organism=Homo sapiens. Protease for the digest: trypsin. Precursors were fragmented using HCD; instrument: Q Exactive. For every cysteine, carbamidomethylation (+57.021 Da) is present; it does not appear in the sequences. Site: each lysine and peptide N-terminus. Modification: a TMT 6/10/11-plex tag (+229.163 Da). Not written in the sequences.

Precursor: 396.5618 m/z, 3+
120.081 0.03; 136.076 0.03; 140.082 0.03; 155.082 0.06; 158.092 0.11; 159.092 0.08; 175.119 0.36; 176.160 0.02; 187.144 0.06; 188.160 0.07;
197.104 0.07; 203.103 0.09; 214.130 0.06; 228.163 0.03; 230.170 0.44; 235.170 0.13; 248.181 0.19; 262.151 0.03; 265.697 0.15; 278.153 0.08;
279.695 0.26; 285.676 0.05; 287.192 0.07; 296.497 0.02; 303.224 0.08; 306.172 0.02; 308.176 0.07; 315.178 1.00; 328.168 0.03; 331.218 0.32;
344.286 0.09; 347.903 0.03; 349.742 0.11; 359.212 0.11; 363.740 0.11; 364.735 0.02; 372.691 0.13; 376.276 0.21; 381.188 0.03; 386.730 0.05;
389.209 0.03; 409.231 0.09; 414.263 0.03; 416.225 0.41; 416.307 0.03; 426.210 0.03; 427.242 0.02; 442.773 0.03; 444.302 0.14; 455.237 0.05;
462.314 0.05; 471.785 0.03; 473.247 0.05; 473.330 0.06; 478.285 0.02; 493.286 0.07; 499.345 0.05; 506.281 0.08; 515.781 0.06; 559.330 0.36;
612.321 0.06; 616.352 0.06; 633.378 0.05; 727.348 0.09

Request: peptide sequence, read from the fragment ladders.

Neutral mass 1186.664 Da (precursor m/z 396.5618, 3+).

Stepping through the y ions from the C-terminus, beginning from water plus a proton (19.018):
y1 175.119: +156.101 = R
y2 262.151: +87.032 = S
y4 416.225: +154.074 = perhaps G + P (order unknown)
From the end of the y ladder to the whole peptide (MH+): 771.45 = a gap, left open

Reading the b ions from the N-terminus, with a proton (1.007) as the start:
b1 331.218: +330.211 = T with the terminal +229.16
b2 444.302: +113.084 = L/I
b3 559.330: +115.028 = D
b4 616.352: +57.022 = G

Given the precursor mass, the b ion at 616.352 and the y ion at 416.225 break bonds that are 156.10 apart: R

Partial sequence: TLDGR[154.074 Da]SR. L stands for leucine or isoleucine, which have the same mass.

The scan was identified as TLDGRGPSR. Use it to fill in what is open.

The gap of 154.074 is GP, calculated 154.074.
Total: 1186.662 Da calculated, 1186.664 Da from the precursor.

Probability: 0.99
Assigned peaks: 175.119 (y1) | 262.151 (y2) | 416.225 (y4) | 315.178 (y6^2) | 372.691 (y7^2) | 331.218 (b1) | 444.302 (b2) | 559.330 (b3) | 616.352 (b4) | 386.730 (b5^2) | 158.092 (y1-17) | 278.153 (y5-17^2) | 612.321 (y6-17) | 306.172 (y6-18^2) | 727.348 (y7-17) | 303.224 (a1) | 416.307 (a2) | 155.082 (internal GP) | 214.130 (internal GR) | 230.170 (intact tag)